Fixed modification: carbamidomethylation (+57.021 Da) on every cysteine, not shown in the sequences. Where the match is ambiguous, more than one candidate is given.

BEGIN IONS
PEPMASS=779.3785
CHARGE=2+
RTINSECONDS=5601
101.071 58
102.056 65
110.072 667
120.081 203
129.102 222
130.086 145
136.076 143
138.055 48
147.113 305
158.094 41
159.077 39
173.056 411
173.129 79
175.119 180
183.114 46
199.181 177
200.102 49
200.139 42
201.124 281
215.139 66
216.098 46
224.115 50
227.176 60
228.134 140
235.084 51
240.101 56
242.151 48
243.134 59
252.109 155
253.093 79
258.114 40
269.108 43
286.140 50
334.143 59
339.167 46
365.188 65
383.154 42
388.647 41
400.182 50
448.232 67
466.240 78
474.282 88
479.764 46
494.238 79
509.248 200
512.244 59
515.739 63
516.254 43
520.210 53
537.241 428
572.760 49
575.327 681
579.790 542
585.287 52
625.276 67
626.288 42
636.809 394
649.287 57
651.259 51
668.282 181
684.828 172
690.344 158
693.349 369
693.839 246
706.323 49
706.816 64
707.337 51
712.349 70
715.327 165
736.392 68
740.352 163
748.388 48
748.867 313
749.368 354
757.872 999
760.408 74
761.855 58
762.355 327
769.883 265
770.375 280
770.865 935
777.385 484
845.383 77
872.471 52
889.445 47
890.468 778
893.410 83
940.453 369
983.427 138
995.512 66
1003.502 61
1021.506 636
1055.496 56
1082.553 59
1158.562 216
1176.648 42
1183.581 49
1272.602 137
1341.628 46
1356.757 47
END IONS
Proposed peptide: (carb)-ELNHMLSDTGNRK, 99%
Precursor error: +3.8 ppm
Bonds covered: 10 of 12
Source protein: Protein S100-A16 (S100A16, Q96FQ6)
Location: 45-57
Residues whose order the peaks leave open: G10-R12
Ion assignments:
  102.056 E immonium
  110.072 H immonium
  129.102 y1-H2O
  130.086 y1-NH3
  147.113 y1
  159.077 int(TG)
  173.056 b1
  173.129 int(LS-CO)
  183.114 int(LS-H2O)
  200.139 int(LN-CO)
  201.124 int(LS)
  224.115 int(NH-CO)
  228.134 int(LN)
  252.109 int(NH)
  269.108 int(HM)
  286.140 b2
  383.154 b3-NH3
  400.182 b3
  474.282 y4
  509.248 a4
  520.210 b4-NH3
  537.241 b4
  575.327 y5
  579.790 y10++
  636.809 y11++
  651.259 b5-NH3
  668.282 b5
  684.828 y12-NH3++
  690.344 y6
  693.349 y12++
  706.323 b12++
  770.375 p-H2O++
  770.865 p-NH3++
  777.385 y7
  872.471 y8-H2O
  890.468 y8
  983.427 b8
  1003.502 y9-H2O
  1021.506 y9
  1158.562 y10
  1272.602 y11

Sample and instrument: In terms of species, the sample is from Homo sapiens. Conditions of this sample: material: cell line; strain: IGROV1. Digested with trypsin. For these spectra the fragmentation method was HCD.